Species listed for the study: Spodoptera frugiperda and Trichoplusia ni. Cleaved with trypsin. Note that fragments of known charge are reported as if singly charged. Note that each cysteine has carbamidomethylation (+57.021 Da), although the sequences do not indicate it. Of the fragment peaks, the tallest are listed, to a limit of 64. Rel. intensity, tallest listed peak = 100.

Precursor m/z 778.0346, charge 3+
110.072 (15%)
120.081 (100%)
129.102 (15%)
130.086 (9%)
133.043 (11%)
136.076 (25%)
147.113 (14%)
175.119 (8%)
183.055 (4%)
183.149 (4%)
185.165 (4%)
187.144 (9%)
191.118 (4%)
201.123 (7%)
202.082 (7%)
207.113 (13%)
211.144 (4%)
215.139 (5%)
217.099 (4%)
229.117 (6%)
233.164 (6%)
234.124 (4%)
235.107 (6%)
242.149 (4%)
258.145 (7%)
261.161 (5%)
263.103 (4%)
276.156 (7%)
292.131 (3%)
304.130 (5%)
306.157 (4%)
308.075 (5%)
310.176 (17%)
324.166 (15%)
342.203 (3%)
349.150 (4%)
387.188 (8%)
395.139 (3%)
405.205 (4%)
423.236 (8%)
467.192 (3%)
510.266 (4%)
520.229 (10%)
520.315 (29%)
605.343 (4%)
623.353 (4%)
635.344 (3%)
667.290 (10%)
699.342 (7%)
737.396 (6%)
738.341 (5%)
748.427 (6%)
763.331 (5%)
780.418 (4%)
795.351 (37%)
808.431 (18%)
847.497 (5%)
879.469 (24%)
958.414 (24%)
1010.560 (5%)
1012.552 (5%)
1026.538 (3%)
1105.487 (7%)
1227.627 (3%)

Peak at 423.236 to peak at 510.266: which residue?
A difference of 87.030 is observed; it matches serine (S), residue mass 87.032.

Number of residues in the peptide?
Peptide length = 22 residues.

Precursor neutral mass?
2331.082 Da, from (m/z − 1.00728) × 3.

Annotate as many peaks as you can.
* 147.113 = y(1)
* 276.156 = y(2)
* 405.205 = y(3)
* 520.229 = y(4)
* 667.290 = y(5)
* 738.341 = y(6)
* 795.351 = y(7)
* 958.414 = y(8)
* 1105.487 = y(9)
* 324.166 = b(3)
* 423.236 = b(4)
* 510.266 = b(5)
* 623.353 = b(6)
* 737.396 = b(8)
* 808.431 = b(9)
* 879.469 = b(10)
* 1026.538 = b(11)
* 1227.627 = b(13)
* 129.102 = y(1)-H2O
* 130.086 = y(1)-NH3
* 258.145 = y(2)-H2O
* 387.188 = y(3)-H2O
* 306.157 = b(3)-H2O
* 605.343 = b(6)-H2O
* 201.123 = SL internal
* 202.082 = SN internal
* 207.113 = FS-CO internal
* 217.099 = FS-H2O internal
* 235.107 = FS internal
* 263.103 = FD internal
* 292.131 = YGA internal
* 349.150 = FSN internal
* 110.072 = immonium H
* 120.081 = immonium F
* 136.076 = immonium Y

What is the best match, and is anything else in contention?
  VSHVSLGGAAFSNFYGAFDEEK	99%

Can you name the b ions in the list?
b3, b4, b5, b6, b8, b9, b10, b11 and b13.